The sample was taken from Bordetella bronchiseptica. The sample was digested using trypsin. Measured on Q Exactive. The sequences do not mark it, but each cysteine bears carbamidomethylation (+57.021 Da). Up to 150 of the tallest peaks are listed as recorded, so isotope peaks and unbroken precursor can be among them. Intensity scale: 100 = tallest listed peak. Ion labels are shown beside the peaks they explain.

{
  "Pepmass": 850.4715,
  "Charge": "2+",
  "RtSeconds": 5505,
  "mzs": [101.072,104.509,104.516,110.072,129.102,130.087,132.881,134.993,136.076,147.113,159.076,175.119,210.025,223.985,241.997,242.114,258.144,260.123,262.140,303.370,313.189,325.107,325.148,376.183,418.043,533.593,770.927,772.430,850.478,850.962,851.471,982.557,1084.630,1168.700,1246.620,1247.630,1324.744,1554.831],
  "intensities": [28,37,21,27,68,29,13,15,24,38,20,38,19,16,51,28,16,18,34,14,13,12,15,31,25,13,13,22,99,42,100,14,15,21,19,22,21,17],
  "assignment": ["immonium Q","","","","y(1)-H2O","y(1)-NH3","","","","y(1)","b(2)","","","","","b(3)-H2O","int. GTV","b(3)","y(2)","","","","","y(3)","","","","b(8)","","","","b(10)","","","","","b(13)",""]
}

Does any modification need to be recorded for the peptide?
No, there is none to report.

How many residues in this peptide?
16 residues long.

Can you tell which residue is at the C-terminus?
Residue: lysine (K).

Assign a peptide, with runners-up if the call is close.
  TGTVTGVRPITIQNDK (firm, 99%)